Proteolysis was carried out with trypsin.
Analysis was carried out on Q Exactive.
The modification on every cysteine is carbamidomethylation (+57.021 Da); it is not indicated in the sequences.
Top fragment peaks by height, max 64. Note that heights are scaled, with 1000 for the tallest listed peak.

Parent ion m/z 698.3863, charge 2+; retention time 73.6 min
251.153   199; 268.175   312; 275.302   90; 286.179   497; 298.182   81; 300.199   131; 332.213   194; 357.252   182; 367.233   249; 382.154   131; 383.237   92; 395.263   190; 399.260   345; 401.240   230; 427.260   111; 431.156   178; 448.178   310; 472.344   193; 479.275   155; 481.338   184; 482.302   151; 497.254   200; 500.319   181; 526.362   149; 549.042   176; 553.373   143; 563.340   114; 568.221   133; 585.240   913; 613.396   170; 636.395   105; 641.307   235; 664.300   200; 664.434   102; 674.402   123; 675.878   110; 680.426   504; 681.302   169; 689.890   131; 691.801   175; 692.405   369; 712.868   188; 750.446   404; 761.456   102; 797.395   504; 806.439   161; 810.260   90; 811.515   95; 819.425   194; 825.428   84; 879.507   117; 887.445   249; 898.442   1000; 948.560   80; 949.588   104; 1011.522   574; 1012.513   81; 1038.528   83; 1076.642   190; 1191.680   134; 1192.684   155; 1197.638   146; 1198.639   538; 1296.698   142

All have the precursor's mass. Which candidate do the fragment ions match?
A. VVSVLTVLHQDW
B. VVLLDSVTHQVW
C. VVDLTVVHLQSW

Result: A, VVSVLTVLHQDW. The number of matched b and y ions is 11 for A, 3 for B and 4 for C.

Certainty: 0.99
Assignments: 286.179: b3 | 367.233: b4-H2O | 399.260: internal VSVL | 401.240: internal SVLT | 431.156: y3-NH3 | 448.178: y3 | 497.254: y8-H2O^2 | 568.221: y4-NH3 | 585.240: y4 | 680.426: b7-H2O | 681.302: y5-NH3 | 797.395: y6 | 811.515: b8 | 898.442: y7 | 1011.522: y8 | 1076.642: b10 | 1191.680: b11 | 1192.684: b11 isotope | 1197.638: y10 | 1296.698: y11